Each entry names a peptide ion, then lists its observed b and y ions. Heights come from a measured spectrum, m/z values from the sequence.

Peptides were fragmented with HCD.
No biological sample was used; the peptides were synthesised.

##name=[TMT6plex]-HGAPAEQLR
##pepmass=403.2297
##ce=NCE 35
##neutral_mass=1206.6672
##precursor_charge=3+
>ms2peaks
175.119: 24 "y1";
184.118: 57 "b1^2+";
212.629: 56 "b2^2+";
248.147: 20 "b3^2+";
288.203: 8 "y2";
296.674: 3 "b4^2+";
332.192: 3 "b5^2+";
357.201: 55 "y6^2+";
367.229: 15 "b1";
416.262: 22 "y3";
424.251: 73 "b2";
495.288: 100 "b3";
545.304: 49 "y4";
616.341: 80 "y5";
663.378: 2 "b5";
713.394: 51 "y6"

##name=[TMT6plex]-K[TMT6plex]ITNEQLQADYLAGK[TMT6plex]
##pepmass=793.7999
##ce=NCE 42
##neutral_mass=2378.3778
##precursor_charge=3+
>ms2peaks
294.218: 14 "b1^2+";
350.760: 10 "b2^2+";
376.276: 26 "y1";
401.284: 17 "b3^2+";
433.297: 77 "y2";
458.305: 33 "b4^2+";
504.334: 89 "y3";
522.826: 86 "b5^2+";
586.856: 100 "b6^2+";
587.428: 20 "b1";
617.418: 32 "y4";
643.398: 22 "b7^2+";
700.512: 10 "b2";
707.427: 12 "b8^2+";
742.945: 2 "b9^2+";
780.482: 21 "y5";
800.459: 8 "b10^2+";
801.560: 4 "b3";
895.509: 11 "y6";
915.603: 13 "b4";
966.546: 9 "y7";
1044.645: 14 "b5";
1094.604: 3 "y8";
1172.704: 11 "b6";
1207.688: 1 "y9";
1285.788: 2 "b7"

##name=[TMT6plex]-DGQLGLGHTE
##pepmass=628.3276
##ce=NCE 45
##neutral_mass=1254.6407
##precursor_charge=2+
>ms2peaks
148.060: 10 "y1";
249.108: 8 "y2";
345.197: 28 "b1";
386.167: 5 "y3";
402.219: 25 "b2";
443.188: 1 "y4";
504.277: 2 "b8^2+";
530.277: 100 "b3";
554.801: 1 "b9^2+";
643.361: 32 "b4";
700.383: 91 "b5";
813.467: 21 "b6";
870.488: 21 "b7"

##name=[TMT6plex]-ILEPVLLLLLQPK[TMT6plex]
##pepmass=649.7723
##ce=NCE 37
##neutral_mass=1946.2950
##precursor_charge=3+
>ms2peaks
343.254: 3 "b1";
376.276: 22 "y1";
456.338: 3 "b2";
473.328: 100 "y2";
585.381: 18 "b3";
601.387: 11 "y3";
682.434: 2 "b4";
714.471: 11 "y4";
781.502: 46 "b5";
827.555: 4 "y5";
894.586: 58 "b6";
940.639: 2 "y6";
1007.670: 23 "b7";
1120.754: 9 "b8";
1233.838: 1 "b9"

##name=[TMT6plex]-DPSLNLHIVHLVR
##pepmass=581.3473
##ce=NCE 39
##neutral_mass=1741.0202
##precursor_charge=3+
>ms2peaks
175.119: 45 "y1";
262.669: 3 "y4^2+";
274.187: 8 "y2";
345.197: 36 "b1";
387.271: 9 "y3";
437.275: 19 "y7^2+";
493.817: 2 "y8^2+";
503.780: 28 "b7^2+";
524.330: 34 "y4";
529.282: 28 "b3";
550.838: 2 "y9^2+";
560.322: 8 "b8^2+";
609.856: 8 "b9^2+";
623.399: 81 "y5";
642.366: 35 "b4";
678.385: 4 "b10^2+";
699.422: 8 "y12^2+";
736.483: 64 "y6";
756.409: 100 "b5";
869.493: 60 "b6";
873.542: 36 "y7";
986.626: 6 "y8";
1006.552: 3 "b7";
1100.669: 3 "y9"

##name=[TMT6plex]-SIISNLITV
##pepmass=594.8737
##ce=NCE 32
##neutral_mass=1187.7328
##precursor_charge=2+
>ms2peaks
118.086: 3 "y1";
219.134: 58 "y2";
317.202: 1 "b1";
332.218: 2 "y3";
430.286: 12 "b2";
543.370: 17 "b3";
630.402: 10 "b4";
744.445: 98 "b5";
857.529: 100 "b6";
970.613: 26 "b7"

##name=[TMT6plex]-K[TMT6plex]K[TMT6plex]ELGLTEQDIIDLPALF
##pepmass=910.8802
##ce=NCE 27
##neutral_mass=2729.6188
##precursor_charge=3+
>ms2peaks
166.086: 2 "y1";
279.170: 20 "y2";
447.260: 56 "y4";
560.344: 5 "y5";
678.963: 2 "b6^2+";
729.487: 2 "b7^2+";
794.008: 3 "b8^2+";
858.037: 3 "b9^2+";
915.551: 24 "b10^2+";
972.093: 25 "b11^2+";
1028.635: 22 "b12^2+";
1086.148: 100 "b13^2+";
1142.690: 88 "b14^2+";
1226.735: 15 "b16^2+"